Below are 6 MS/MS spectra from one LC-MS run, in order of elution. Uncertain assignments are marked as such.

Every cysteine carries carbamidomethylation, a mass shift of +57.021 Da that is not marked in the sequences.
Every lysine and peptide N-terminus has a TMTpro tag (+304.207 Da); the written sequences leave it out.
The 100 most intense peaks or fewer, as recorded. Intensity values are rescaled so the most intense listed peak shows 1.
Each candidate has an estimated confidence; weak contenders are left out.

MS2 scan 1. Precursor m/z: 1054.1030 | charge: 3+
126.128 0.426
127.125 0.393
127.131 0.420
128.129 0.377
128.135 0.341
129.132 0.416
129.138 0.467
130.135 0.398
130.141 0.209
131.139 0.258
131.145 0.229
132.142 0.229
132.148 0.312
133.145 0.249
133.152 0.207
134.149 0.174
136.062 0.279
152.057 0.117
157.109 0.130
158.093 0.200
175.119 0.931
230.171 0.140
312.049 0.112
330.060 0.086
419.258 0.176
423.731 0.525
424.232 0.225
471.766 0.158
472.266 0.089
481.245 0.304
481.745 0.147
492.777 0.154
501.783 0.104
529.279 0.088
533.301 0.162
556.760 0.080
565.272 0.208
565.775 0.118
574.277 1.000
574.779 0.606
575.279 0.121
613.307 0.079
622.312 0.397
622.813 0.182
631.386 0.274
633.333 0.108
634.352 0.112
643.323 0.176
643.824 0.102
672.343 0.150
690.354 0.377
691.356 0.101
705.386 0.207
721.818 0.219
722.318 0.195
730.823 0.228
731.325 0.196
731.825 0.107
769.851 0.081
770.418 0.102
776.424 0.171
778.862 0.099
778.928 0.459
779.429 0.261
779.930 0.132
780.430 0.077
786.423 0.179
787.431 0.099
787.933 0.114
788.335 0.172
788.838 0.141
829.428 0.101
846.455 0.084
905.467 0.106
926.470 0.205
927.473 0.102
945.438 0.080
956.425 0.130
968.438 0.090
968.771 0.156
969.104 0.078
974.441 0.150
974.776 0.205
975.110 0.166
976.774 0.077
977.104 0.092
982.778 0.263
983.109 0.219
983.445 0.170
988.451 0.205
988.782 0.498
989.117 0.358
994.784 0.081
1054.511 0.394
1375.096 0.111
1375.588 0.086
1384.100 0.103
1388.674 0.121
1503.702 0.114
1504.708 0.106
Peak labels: reporter at 126.128, reporter at 127.125, reporter at 127.131, reporter at 128.129, reporter at 128.135, reporter at 129.132, reporter at 129.138, reporter at 130.135, reporter at 130.141, reporter at 131.139, reporter at 131.145, reporter at 132.142, reporter at 132.148, reporter at 133.145, reporter at 133.152, reporter at 134.149, y1-H2O at 157.109, y1-NH3 at 158.093, y1 at 175.119, b1 at 419.258, y9++ at 423.731, y9++ isotope at 424.232, y10-H2O++ at 492.777, y10++ at 501.783, b2 at 533.301, b3 at 634.352, y13-H2O++ at 643.323, y13-H2O++ isotope at 643.824, b4 at 705.386, b5 at 776.424, y9-NH3 at 829.428, y9 at 846.455
Candidate: NNTAADT[Phospho]EDEES[Phospho]DGEDRGGGTSGVRR picked at isotope +1
ID confidence: likely, 70%
Lower-ranked matches: NNTAADT[Phospho]EDEESDGEDRGGGTS[Phospho]GVRR picked at isotope +1 [unlikely, 5%]
The fragments leave the site open.

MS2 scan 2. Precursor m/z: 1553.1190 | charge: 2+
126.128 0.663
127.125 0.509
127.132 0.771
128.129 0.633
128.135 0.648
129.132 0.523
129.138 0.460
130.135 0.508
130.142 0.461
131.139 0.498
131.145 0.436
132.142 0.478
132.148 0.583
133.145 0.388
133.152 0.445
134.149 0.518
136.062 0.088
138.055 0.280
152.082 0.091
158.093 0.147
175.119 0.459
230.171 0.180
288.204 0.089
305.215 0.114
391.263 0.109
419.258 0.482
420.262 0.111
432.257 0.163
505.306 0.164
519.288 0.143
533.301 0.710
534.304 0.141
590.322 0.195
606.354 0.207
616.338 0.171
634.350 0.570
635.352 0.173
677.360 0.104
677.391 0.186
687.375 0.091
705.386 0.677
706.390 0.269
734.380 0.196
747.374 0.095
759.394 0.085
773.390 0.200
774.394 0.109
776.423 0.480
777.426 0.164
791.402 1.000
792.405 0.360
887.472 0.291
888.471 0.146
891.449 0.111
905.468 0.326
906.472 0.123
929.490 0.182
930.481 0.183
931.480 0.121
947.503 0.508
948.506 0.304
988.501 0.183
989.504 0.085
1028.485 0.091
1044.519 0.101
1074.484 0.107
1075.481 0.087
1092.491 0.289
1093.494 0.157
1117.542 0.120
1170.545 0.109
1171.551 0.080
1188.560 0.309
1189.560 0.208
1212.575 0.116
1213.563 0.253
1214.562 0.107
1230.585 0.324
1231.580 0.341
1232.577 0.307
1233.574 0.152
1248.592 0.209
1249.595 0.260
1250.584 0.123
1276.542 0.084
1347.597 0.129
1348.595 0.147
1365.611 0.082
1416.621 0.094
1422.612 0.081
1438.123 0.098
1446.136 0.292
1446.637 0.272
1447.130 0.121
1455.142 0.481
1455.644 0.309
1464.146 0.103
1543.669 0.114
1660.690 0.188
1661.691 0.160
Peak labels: reporter at 126.128, reporter at 127.125, reporter at 127.132, reporter at 128.129, reporter at 128.135, reporter at 129.132, reporter at 129.138, reporter at 130.135, reporter at 130.142, reporter at 131.139, reporter at 131.145, reporter at 132.142, reporter at 132.148, reporter at 133.145, reporter at 133.152, reporter at 134.149, y1-NH3 at 158.093, y1 at 175.119, y2 at 288.204, cleaved tag at 305.215, a1 at 391.263, b1 at 419.258, b1 isotope at 420.262, y4 at 432.257, a2 at 505.306, y5 at 519.288, b2 at 533.301, b2 isotope at 534.304, a3 at 606.354, b3-H2O at 616.338, b3 at 634.350, b3 isotope at 635.352, y7 at 677.360, a4 at 677.391, b4-H2O at 687.375, b4 at 705.386, b4 isotope at 706.390, y8 at 734.380, b5-NH3 at 759.394, y9-H2O at 773.390, y9-H2O isotope at 774.394, b5 at 776.423, b5 isotope at 777.426, y9 at 791.402, y9 isotope at 792.405, b6 at 891.449, y10-H2O at 929.490, y10-NH3 at 930.481, y10-NH3 isotope at 931.480, y10 at 947.503, y10 isotope at 948.506, y11-H2O at 1044.519, y13-H2O at 1230.585, y13-H2O isotope at 1231.580, y13-H2O 2nd isotope at 1232.577, y13-H2O 3rd isotope at 1233.574, y13 at 1248.592, y13 isotope at 1249.595, b10-H3PO4 at 1347.597, b10-H3PO4 isotope at 1348.595
Candidate: NNTAADT[Phospho]EDEES[Phospho]DGEDRGGGTSGSLR picked at isotope +1
ID confidence: confident, 99%
Modifications: phosphorylation on T7 and phosphorylation on S12 | Molecular formula: C107[13C]7H185N35[15N]2O60P2 | Calculated monoisotopic mass: 3103.2213 Da | Species: Mus musculus | Order not fixed by the main ion series: T7-D13, G14-D16, G20-T21, G23-S24

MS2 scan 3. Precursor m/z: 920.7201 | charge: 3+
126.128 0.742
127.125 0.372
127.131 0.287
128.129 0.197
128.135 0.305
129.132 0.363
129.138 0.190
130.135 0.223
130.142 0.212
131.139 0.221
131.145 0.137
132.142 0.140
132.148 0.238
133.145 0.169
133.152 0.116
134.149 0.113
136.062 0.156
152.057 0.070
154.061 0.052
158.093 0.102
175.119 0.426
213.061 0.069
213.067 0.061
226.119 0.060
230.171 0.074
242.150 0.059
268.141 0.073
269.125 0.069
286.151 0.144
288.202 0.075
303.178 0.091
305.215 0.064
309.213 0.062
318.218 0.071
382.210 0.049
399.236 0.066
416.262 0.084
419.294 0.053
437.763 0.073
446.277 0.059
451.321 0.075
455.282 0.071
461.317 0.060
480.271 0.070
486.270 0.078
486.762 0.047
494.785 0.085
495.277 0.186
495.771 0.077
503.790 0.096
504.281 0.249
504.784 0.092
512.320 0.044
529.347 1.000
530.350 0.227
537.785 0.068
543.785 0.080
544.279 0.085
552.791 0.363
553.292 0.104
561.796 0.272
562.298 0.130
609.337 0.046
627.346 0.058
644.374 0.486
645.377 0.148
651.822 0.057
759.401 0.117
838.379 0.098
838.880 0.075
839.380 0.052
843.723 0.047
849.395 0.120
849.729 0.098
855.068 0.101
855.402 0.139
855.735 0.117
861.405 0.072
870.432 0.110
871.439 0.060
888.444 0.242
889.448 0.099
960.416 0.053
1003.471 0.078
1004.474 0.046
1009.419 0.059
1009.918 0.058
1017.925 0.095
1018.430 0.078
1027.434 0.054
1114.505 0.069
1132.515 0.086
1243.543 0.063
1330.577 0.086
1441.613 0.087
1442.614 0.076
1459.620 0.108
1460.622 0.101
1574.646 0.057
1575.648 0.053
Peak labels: reporter at 126.128, reporter at 127.125, reporter at 127.131, reporter at 128.129, reporter at 128.135, reporter at 129.132, reporter at 129.138, reporter at 130.135, reporter at 130.142, reporter at 131.139, reporter at 131.145, reporter at 132.142, reporter at 132.148, reporter at 133.145, reporter at 133.152, reporter at 134.149, y1-NH3 at 158.093, y1 at 175.119, internal LQ at 242.150, y2-NH3 at 286.151, y2 at 303.178, cleaved tag at 305.215, b2++ at 309.213, y3-NH3 at 399.236, y3 at 416.262, b5-H3PO4++ at 437.763, b1 at 461.317, b6-H3PO4++ at 495.277, y4-NH3 at 512.320, y4 at 529.347, y4 isotope at 530.350, b7-H3PO4++ at 552.791, b7-H3PO4++ isotope at 553.292, y5-NH3 at 627.346, y5 at 644.374, y5 isotope at 645.377, y6 at 759.401, y7-H2O at 870.432, y7-H2O isotope at 871.439, y7 at 888.444, y7 isotope at 889.448, y8 at 1003.471, y8 isotope at 1004.474, y9-H2O at 1114.505, y9 at 1132.515, y10-H2O at 1243.543, y11-H3PO4 at 1330.577, y12-H3PO4 at 1459.620, y12-H3PO4 isotope at 1460.622, y13-H3PO4 at 1574.646, y13-H3PO4 isotope at 1575.648
Candidate: RRTSS[Phospho]DDES[Phospho]EEDEDDLLQR picked at isotope +1
ID confidence: likely, 65%
Lower-ranked matches: RRT[Phospho]SSDDES[Phospho]EEDEDDLLQR picked at isotope +1 [unlikely, 15%]; RRTS[Phospho]SDDES[Phospho]EEDEDDLLQR picked at isotope +1 [unlikely, 15%]
The fragments leave the site open.
Species: Mus musculus

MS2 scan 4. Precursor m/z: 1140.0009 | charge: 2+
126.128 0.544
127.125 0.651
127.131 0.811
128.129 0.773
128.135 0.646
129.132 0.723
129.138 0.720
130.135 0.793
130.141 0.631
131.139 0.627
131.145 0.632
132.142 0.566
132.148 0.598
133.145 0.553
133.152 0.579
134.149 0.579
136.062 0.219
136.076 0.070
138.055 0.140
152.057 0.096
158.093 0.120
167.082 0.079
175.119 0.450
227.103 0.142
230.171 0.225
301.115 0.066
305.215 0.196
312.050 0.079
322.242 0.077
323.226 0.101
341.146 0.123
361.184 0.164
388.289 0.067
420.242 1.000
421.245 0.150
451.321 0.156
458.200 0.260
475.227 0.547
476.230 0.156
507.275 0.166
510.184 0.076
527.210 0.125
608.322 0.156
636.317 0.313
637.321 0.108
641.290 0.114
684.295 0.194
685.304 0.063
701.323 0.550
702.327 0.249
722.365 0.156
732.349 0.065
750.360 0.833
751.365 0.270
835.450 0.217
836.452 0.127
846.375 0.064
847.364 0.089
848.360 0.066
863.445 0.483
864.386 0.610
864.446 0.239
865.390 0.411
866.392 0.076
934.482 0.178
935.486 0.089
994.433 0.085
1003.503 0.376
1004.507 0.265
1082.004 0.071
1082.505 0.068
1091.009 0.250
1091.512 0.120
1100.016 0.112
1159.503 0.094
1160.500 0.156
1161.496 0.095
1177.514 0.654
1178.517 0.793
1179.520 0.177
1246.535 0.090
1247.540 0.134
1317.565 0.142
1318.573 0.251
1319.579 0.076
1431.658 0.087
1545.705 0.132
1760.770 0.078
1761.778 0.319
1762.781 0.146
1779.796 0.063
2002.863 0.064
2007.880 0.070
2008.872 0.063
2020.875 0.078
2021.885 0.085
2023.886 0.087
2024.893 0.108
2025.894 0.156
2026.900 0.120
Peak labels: reporter at 126.128, reporter at 127.125, reporter at 127.131, reporter at 128.129, reporter at 128.135, reporter at 129.132, reporter at 129.138, reporter at 130.135, reporter at 130.141, reporter at 131.139, reporter at 131.145, reporter at 132.142, reporter at 132.148, reporter at 133.145, reporter at 133.152, reporter at 134.149, Imm-Y at 136.076, y1-NH3 at 158.093, y1 at 175.119, internal PE at 227.103, internal ENG at 301.115, cleaved tag at 305.215, internal PEN at 341.146, y3 at 361.184, b1 at 420.242, b1 isotope at 421.245, y4-NH3 at 458.200, y4 at 475.227, y4 isotope at 476.230, b2 at 507.275, internal PENGE at 527.210, a3 at 608.322, b3 at 636.317, b3 isotope at 637.321, y6-NH3 at 684.295, y6-NH3 isotope at 685.304, y6 at 701.323, y6 isotope at 702.327, y7-H2O at 846.375, y7-NH3 at 847.364, y7-NH3 isotope at 848.360, y7 at 864.386, y7 isotope at 865.390, y7 2nd isotope at 866.392, precursor-H3PO4++ at 1091.009, precursor-H3PO4++ isotope at 1091.512, y10-H2O at 1159.503, y10 at 1177.514, y10 isotope at 1178.517, y10 2nd isotope at 1179.520, y11-H3PO4 at 1246.535, y11-H3PO4 isotope at 1247.540, y12-H3PO4 at 1317.565
Candidate: DSEDLAS[Phospho]PSEYPENGER
ID confidence: probable, 90%
Modifications: phosphorylation on S7 | Molecular formula: C85[13C]7H141N22[15N]2O41P | Calculated monoisotopic mass: 2277.9599 Da | Species: Mus musculus | Order not fixed by the main ion series: D4-S7, P8-E10, P12-E13, G15-E16

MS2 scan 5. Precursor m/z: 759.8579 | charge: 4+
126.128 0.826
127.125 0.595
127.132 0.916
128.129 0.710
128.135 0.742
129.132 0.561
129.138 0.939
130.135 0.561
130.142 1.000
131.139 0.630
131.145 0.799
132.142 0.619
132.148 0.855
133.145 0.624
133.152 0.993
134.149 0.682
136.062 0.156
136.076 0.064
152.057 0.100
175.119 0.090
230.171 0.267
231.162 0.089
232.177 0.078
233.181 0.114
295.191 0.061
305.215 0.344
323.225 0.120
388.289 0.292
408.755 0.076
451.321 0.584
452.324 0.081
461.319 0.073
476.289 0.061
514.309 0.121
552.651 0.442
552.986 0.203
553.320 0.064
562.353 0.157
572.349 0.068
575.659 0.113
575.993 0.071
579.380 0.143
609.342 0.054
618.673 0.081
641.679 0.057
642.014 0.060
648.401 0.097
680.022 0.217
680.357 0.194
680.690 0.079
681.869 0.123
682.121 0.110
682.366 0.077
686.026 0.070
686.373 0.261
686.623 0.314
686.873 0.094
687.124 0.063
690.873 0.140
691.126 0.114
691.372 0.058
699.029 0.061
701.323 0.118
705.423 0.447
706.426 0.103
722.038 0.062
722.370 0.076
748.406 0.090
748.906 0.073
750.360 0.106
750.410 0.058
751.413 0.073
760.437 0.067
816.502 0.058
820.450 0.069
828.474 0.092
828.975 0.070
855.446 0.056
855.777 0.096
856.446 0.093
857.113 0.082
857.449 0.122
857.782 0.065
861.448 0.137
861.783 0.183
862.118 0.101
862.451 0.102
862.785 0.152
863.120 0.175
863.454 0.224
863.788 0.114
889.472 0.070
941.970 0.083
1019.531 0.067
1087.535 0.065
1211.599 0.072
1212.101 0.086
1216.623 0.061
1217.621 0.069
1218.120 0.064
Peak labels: reporter at 126.128, reporter at 127.125, reporter at 127.132, reporter at 128.129, reporter at 128.135, reporter at 129.132, reporter at 129.138, reporter at 130.135, reporter at 130.142, reporter at 131.139, reporter at 131.145, reporter at 132.142, reporter at 132.148, reporter at 133.145, reporter at 133.152, reporter at 134.149, Imm-Y at 136.076, b1++ at 231.162, b2++ at 295.191, cleaved tag at 305.215, b4++ at 408.755, y1 at 451.321, y1 isotope at 452.324, b1 at 461.319, b7+++ at 514.309, b8+++ at 552.651, b8+++ isotope at 552.986, b8+++ 2nd isotope at 553.320, y2-NH3 at 562.353, b2-NH3 at 572.349, y2 at 579.380, y3-H3PO4 at 648.401, y11+++ at 686.623, y4-H3PO4 at 705.423, y4-H3PO4 isotope at 706.426, b4 at 816.502, y5-H3PO4 at 820.450, b8++ at 828.474, b8++ isotope at 828.975
Candidate: RQINYKEDS[Phospho]ES[Phospho]DGS[Phospho]QK
ID confidence: probable, 95%
Modifications: phosphorylation on S9, phosphorylation on S11 and phosphorylation on S14 | Molecular formula: C100[13C]21H200N27[15N]6O50P3 | Calculated monoisotopic mass: 3035.3861 Da | Species: Mus musculus | Order not fixed by the main ion series: I3-N4, K6-E7, S9-S14

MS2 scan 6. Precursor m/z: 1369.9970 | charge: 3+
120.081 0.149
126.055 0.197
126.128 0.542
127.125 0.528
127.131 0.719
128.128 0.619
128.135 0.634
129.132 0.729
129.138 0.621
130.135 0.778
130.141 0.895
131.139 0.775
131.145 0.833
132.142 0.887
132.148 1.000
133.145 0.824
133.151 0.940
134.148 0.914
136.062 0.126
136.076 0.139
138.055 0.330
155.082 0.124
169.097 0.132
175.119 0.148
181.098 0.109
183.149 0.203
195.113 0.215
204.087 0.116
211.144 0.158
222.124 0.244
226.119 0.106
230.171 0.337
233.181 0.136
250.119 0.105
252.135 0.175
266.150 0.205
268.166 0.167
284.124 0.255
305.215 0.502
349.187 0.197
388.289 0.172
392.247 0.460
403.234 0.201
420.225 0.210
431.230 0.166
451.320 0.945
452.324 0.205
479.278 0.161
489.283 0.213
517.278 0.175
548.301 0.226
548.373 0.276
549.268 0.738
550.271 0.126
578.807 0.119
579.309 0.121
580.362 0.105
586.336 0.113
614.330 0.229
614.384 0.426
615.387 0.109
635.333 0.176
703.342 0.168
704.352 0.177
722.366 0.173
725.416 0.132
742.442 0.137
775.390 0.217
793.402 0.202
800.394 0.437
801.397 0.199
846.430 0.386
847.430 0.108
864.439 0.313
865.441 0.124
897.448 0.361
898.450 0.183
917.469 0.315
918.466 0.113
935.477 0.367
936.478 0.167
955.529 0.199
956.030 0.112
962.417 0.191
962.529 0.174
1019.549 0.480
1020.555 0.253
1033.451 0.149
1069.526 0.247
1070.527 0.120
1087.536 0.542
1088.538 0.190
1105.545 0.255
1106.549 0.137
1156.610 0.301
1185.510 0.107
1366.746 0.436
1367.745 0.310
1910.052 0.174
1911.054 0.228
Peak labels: reporter at 126.128, reporter at 127.125, reporter at 127.131, reporter at 128.128, reporter at 128.135, reporter at 129.132, reporter at 129.138, reporter at 130.135, reporter at 130.141, reporter at 131.139, reporter at 131.145, reporter at 132.142, reporter at 132.148, reporter at 133.145, reporter at 133.151, reporter at 134.148, Imm-Y at 136.076, internal PPG at 252.135, internal PPA at 266.150, internal PLG at 268.166, internal PAD at 284.124, cleaved tag at 305.215, internal PPPG at 349.187, b1 at 392.247, internal PGPPA at 420.225, internal PLGY at 431.230, y1 at 451.320, y1 isotope at 452.324, b2 at 479.278, internal PPGPPA at 517.278, b3-H3PO4 at 548.301, internal PPAPAD at 549.268, internal PPAPAD isotope at 550.271, y7++ at 578.807, y7++ isotope at 579.309, y2 at 614.384, y2 isotope at 615.387, b4-H3PO4 at 635.333, b5-H3PO4 at 722.366, y3-NH3 at 725.416, y3 at 742.442, b6-H3PO4 at 793.402, b7-H3PO4 at 864.439, b7-H3PO4 isotope at 865.441, b8-H3PO4 at 935.477, b8-H3PO4 isotope at 936.478, y14++ at 955.529, y14++ isotope at 956.030, b7 at 962.417, y5 at 962.529, y6 at 1019.549, y6 isotope at 1020.555, b8 at 1033.451, y7 at 1156.610, y9 at 1366.746, y9 isotope at 1367.745, y14 at 1910.052, y14 isotope at 1911.054
Candidate: SSS[Phospho]SSAAAST[Phospho]PPPGPPAPADPLGYLPLHGGYQYK picked at isotope +1
ID confidence: possible, 50%
Lower-ranked matches: SSSS[Phospho]SAAAST[Phospho]PPPGPPAPADPLGYLPLHGGYQYK picked at isotope +1 [unlikely, 20%]; SSSSS[Phospho]AAAST[Phospho]PPPGPPAPADPLGYLPLHGGYQYK picked at isotope +1 [unlikely, 5%]; SSS[Phospho]SSAAAS[Phospho]TPPPGPPAPADPLGYLPLHGGYQYK picked at isotope +1 [unlikely, 5%]
The fragments leave the site open.
Species: Mus musculus

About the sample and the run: The specimen is from Mus musculus. The study looks for mechanisms of therapeutic escape in CRLF2-rearranged Ph-like acute lymphoblastic leukemia patient-derived xenografts treated in vivo with the JAK inhibitor ruxolitinib. Leukemia cells harvested at five treatment timepoints from two xenograft models were combined in one TMT16 phosphoproteomics pool. The pool was fractionated, and each run is one fraction. Conditions of this sample: run type: fraction series; material: leukemia cells from xenograft; health: CRLF2-rearranged Ph-like B-cell acute lymphoblastic leukemia; treatment: ruxolitinib in vivo; extract: TiO2 phosphopeptide enrichment; mixed channels: ruxolitinib 0, 3, 7, 28, 56 days in two xenograft models; fraction: 3. Protease: trypsin. These are HCD spectra acquired on Q Exactive HF.